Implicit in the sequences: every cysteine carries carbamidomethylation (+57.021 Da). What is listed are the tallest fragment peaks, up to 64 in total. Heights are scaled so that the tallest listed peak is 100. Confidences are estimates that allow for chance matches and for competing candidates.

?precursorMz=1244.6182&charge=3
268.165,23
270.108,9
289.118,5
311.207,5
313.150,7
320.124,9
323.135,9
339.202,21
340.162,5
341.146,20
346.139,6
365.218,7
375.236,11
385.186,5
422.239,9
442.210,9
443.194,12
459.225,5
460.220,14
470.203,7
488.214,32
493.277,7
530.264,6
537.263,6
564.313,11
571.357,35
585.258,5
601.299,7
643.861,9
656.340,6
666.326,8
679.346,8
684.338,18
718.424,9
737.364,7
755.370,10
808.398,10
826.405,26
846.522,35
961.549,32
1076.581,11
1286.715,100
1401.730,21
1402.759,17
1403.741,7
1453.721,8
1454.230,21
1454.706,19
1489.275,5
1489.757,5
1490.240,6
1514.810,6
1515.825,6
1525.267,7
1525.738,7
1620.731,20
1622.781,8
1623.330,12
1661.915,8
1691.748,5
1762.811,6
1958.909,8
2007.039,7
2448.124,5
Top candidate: FDGPAPVAAPQNMNSTKTNEFIDPIDDKFPVSIR
Posterior probability: 90%
Could also be: n/a
Calculated mass: 3730.8301 Da
Error: +0.7 ppm
Cleavages seen: 16 of 33
Protein: Uncharacterized protein (LtaPh_3300100, A0A640KW45)
Residues: 23-56
Fragment ions: 268.165 APV internal | 270.108 DGP internal | 320.124 b3+ | 339.202 APVA internal | 340.162 PQN internal | 341.146 DGPA internal | 365.218 PAPV internal | 375.236 y3+ | 460.220 a5+ | 470.203 b5-H2O+ | 488.214 b5+ | 564.313 PVAAPQ internal | 571.357 y5+ | 585.258 b6+ | 643.861 y11++ | 656.340 a7+ | 666.326 b7-H2O+ | 684.338 b7+ | 718.424 y6+ | 737.364 b8-H2O+ | 755.370 b8+ | 808.398 b9-H2O+ | 826.405 b9+ | 846.522 y7+ | 961.549 y8+ | 1076.581 y9+ | 1286.715 y11+ | 1401.730 y12+ | 1453.721 y25++ | 1454.230 y25++ isotope | 1514.810 y13+ | 1515.825 y13+ isotope | 1661.915 y14+

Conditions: Species in the dataset: Leishmania tarentolae and Trypanosoma cruzi cruzi. Enzyme: trypsin. Source instrument: Q Exactive.